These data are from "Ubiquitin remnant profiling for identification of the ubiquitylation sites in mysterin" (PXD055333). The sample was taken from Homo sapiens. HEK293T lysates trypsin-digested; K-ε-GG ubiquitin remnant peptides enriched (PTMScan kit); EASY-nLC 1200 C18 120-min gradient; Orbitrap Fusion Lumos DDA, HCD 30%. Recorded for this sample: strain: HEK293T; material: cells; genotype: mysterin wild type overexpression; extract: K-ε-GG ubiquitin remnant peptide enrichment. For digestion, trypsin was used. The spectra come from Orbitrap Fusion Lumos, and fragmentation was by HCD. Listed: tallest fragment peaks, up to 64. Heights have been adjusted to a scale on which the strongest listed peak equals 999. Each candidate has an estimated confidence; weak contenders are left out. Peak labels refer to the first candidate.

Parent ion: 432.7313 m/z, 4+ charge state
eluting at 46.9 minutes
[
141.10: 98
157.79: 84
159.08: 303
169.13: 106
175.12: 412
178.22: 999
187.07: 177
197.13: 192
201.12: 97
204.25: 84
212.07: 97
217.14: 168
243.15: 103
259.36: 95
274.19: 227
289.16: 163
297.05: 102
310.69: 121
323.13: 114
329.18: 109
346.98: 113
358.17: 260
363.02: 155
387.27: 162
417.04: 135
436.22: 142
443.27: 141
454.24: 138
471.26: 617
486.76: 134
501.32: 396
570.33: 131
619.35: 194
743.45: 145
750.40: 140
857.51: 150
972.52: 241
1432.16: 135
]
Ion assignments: 175.12 (y1), 274.19 (y2), 387.27 (y3), 501.32 (y4), 743.45 (y5), 857.51 (y6), 972.52 (y7), 486.76 (y7 2+), 243.15 (b2), 358.17 (b3), 471.26 (b4), 570.33 (b5), 436.22 (b8 2+), 454.24 (b4-NH3), 159.08 (internal DA-CO), 187.07 (internal DA)
Proposed sequence: KNDLVDADNK[GG]NLVR
Posterior probability: 0.99
Chemical formula: C71H122N24O26
Calculated monoisotopic mass: 1726.8962 Da
Precursor error: -0.1 ppm
Bonds covered: 11 of 13
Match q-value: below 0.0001
Source protein: Eukaryotic translation initiation factor 2D (EIF2D, P41214)
Species: Homo sapiens
Order not shown by the fragments: K1-N2, D6-A7